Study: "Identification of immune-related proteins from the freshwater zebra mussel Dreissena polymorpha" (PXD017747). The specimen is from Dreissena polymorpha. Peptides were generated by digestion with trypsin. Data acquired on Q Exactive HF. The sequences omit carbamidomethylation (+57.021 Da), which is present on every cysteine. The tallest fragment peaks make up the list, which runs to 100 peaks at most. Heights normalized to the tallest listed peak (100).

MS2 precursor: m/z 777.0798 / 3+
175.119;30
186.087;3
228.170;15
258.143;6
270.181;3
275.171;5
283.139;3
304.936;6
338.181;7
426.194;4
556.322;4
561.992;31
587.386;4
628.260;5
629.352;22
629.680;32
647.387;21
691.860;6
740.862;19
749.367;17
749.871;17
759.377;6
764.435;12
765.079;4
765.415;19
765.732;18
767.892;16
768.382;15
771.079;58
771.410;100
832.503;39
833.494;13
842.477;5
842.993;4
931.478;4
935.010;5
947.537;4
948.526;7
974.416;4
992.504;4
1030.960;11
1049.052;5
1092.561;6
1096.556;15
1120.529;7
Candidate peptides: {"QSLDSDRPVIRDDGKPVIYR": "good, 90%"}
Molecular formula: C100H165N31O33
Share of listed intensity explained: 55%
Backbone bonds with an ion: 6 of 19
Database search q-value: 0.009
Source protein: Uncharacterized protein (DPMN_083593, A0A9D4BHU8)
Precursor neutral mass: 2328.218 Da
Residues whose order the peaks leave open: Q1-R7, P8-D12, G14-K15, P16-I18
Peak labels: 175.119 -> y1 | 338.181 -> y2 | 426.194 -> b4-H2O | 628.260 -> b6-H2O | 647.387 -> y5 | 691.860 -> b12(2+) | 740.862 -> b13-NH3(2+) | 749.367 -> b13(2+) | 749.871 -> b13(2+) iso1 | 764.435 -> y13(2+) | 771.079 -> prec-H2O(3+) | 771.410 -> prec-NH3(3+) | 832.503 -> y7 | 931.478 -> b17-NH3(2+) | 935.010 -> y16-NH3(2+) | 947.537 -> y8 | 1049.052 -> y18-NH3(2+)